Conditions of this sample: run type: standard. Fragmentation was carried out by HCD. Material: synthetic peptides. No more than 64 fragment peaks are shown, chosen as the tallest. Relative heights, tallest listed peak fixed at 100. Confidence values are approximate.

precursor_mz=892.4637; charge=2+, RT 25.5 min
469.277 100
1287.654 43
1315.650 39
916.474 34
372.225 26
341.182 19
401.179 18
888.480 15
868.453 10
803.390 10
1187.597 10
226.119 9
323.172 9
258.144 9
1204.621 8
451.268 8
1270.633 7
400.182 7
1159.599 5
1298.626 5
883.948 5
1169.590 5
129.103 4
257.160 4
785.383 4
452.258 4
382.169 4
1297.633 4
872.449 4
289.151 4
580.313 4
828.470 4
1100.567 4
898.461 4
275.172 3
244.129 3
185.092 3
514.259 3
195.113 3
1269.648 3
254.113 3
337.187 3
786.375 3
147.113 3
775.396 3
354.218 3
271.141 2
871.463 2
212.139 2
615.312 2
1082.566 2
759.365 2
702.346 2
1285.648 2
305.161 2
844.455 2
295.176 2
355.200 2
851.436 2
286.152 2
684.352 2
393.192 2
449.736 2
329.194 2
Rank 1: REDLTSTLPSSQPPQK
Match probability: 99%
Next best: none
Chemical formula: C75H126N22O28; Theoretical neutral mass: 1782.9112 Da; Mass error: +0.9 ppm; Intensity explained: 81%; Order not shown by the fragments: R1-E2, P9-S10
Ions assigned:
147.11 y1
275.17 y2
372.23 y3
469.28 y4
868.45 y8
286.15 b2
401.18 b3
514.26 b4
615.31 b5
702.35 b6
803.39 b7
916.47 b8
1100.57 b10
1187.60 b11
1315.65 b12
129.10 y1-H2O
257.16 y2-H2O
258.14 y2-NH3
355.20 y3-NH3
451.27 y4-H2O
580.31 y5-NH3
785.38 b7-H2O
898.46 b8-H2O
449.74 b8-H2O^2
1169.59 b11-H2O
1297.63 b12-H2O
1298.63 b12-NH3
775.40 a7
888.48 a8
1159.60 a11
1287.65 a12
883.95 p-NH3^2
185.09 int PS
195.11 int PP
226.12 int QP
323.17 int QPP
400.18 int PSSQ